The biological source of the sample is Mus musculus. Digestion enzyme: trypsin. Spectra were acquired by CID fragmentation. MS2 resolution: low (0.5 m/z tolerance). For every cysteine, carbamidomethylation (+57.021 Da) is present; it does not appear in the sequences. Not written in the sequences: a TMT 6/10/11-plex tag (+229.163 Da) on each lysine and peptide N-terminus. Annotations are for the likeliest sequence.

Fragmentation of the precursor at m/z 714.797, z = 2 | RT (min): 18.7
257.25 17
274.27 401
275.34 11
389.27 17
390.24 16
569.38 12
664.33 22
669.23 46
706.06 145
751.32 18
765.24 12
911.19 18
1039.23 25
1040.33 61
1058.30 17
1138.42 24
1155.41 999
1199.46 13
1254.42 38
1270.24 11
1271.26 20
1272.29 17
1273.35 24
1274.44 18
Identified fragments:
274.27  y2+
389.27  y3+
1039.23  y8+
664.33  b3+
751.32  b4+
1040.33  b6+
1155.41  b7+
1254.42  b8+
1138.42  b7-NH3+
706.06  parent-H2O++
Proposed peptides:
#1 CCNSCEDVR (99%)
Chemical formula: C50[13C]4H90N17[15N]O21S3
Monoisotopic mass: 1427.5795 Da
Protein match: Endoplasmic reticulum-Golgi intermediate compartment protein 3 (Ergic3, Q9CQE7)
Protein positions: 155-163
Taxon: Mus musculus
Neutral mass: 1427.579 Da
Residues whose order the peaks leave open: C2-N3, C5-E6